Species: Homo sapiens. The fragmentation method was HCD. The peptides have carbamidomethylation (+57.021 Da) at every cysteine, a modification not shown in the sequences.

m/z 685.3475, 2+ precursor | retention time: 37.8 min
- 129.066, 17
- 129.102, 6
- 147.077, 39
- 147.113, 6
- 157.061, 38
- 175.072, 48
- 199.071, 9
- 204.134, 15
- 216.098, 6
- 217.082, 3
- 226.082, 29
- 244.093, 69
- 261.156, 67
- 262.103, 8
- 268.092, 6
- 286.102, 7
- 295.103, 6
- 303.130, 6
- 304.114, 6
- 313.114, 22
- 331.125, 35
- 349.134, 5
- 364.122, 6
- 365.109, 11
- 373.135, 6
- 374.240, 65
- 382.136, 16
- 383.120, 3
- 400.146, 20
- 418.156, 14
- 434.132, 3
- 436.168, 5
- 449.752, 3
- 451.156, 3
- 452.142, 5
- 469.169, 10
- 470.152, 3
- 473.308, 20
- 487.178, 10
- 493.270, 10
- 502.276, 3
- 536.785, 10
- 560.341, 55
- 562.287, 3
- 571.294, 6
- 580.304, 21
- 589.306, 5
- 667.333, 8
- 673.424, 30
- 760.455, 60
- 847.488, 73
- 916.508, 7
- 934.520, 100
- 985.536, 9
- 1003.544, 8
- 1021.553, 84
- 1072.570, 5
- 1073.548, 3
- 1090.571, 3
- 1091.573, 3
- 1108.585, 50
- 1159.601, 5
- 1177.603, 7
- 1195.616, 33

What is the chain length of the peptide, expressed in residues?
Residue count: 15.

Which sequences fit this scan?
SSSSSSSSLSVLGGK, almost certain, 99%

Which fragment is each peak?
147.113 (y1), 204.134 (y2), 261.156 (y3), 374.240 (y4), 473.308 (y5), 560.341 (y6), 673.424 (y7), 760.455 (y8), 847.488 (y9), 934.520 (y10), 1021.553 (y11), 1108.585 (y12), 1195.616 (y13), 175.072 (b2), 262.103 (b3), 349.134 (b4), 436.168 (b5), 129.102 (y1-H2O), 916.508 (y10-H2O), 1003.544 (y11-H2O), 502.276 (y11-H2O²⁺), 1090.571 (y12-H2O), 1177.603 (y13-H2O), 589.306 (y13-H2O²⁺), 157.061 (b2-H2O), 244.093 (b3-H2O), 331.125 (b4-H2O), 418.156 (b5-H2O), 147.077 (a2), 1091.573 (y12-H2O M+1)

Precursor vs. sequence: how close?
The deviation from the calculated m/z of 685.3439 is +5.2 ppm.

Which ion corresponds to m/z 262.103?
m/z 262.103 is assigned as b3, that is, the first 3 residues (SSS), charge 1+.